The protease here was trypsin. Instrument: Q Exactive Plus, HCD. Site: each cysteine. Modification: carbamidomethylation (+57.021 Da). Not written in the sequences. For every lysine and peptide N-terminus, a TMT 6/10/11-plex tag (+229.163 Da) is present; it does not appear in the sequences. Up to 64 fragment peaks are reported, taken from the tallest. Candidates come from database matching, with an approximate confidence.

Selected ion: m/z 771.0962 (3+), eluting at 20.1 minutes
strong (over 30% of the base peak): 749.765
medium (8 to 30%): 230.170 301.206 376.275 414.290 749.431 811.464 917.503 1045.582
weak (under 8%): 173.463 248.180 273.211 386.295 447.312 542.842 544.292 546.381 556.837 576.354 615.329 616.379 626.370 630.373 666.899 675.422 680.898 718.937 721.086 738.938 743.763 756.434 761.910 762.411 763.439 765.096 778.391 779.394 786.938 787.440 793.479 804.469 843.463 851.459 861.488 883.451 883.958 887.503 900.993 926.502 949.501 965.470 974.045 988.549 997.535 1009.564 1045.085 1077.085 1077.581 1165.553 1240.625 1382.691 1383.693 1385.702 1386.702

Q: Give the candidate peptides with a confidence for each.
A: AIPDKEFTM[Oxidation]EEVAK, probability 99%

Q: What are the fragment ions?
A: {"y1": 376.275, "y2": 447.312, "y3": 546.381, "y4": 675.422, "y5": 804.469, "y10(2+)": 843.463, "y12(2+)": 949.501, "b1": 301.206, "b2": 414.290, "b4": 626.370, "b6(2+)": 556.837, "b7(2+)": 630.373, "b8(2+)": 680.898, "b11(2+)": 883.451, "y5-NH3": 787.440, "y6-CH4SO": 887.503, "y7-CH4SO": 988.549, "y10-CH4SO(2+)": 811.464, "y12-CH4SO(2+)": 917.503, "y13-NH3(2+)": 997.535, "a1": 273.211, "a2": 386.295, "parent-CH4SO(3+)": 749.765, "parent-H2O(3+)": 765.096, "cleaved tag": 230.170, "b11(2+) isotope": 883.958}